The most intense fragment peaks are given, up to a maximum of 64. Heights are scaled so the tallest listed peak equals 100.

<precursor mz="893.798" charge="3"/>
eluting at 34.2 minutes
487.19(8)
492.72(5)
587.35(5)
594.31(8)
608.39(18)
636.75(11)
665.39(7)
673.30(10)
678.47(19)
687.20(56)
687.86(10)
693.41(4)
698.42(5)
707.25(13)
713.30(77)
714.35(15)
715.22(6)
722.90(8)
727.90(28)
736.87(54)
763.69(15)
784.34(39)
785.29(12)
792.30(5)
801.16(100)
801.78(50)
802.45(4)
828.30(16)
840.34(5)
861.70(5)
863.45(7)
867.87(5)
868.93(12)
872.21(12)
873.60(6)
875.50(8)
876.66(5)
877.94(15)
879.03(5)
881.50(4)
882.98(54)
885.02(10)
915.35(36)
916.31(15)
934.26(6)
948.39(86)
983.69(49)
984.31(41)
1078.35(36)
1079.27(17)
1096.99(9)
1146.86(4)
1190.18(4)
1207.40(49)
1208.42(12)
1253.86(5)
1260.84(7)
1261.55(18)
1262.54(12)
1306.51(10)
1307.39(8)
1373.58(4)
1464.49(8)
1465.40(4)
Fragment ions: [(487.19, "y4"), (713.30, "y6"), (784.34, "y7"), (915.35, "y8"), (1078.35, "y9"), (1207.40, "y10"), (1306.51, "y11"), (1464.49, "y13"), (587.35, "b1"), (608.39, "b6^2"), (636.75, "b7^2"), (1373.58, "b8"), (687.20, "b8^2"), (736.87, "b9^2"), (801.16, "b10^2"), (882.98, "b11^2"), (948.39, "b12^2"), (983.69, "b13^2"), (1096.99, "b15^2"), (727.90, "b9-H2O^2"), (792.30, "b10-H2O^2"), (714.35, "y6 isotope"), (785.29, "y7 isotope"), (916.31, "y8 isotope"), (1079.27, "y9 isotope"), (1208.42, "y10 isotope"), (1307.39, "y11 isotope"), (1465.40, "y13 isotope")]
Call: (tmt)-K(tmt)AYSFC(cam)GTVEYMAPEVVNR, probability 99%
PTMs: a TMT 6/10/11-plex tag on the N-terminus, a TMT 6/10/11-plex tag on K1 and carbamidomethylation on C6
Monoisotopic mass: 2678.3602 Da
Backbone bonds with an ion: 10 of 18
Precursor neutral mass: 2678.372 Da

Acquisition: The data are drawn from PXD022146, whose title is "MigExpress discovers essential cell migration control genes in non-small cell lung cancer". The sample derives from Homo sapiens. Conditions of this sample: material: cultured cells (cell lysate); medium: RPMI with 10% FBS. Digestion was done with trypsin. Instrument: Orbitrap Fusion Lumos; fragmentation: CID. Fragments were measured at unit resolution, so match them within 0.5 m/z.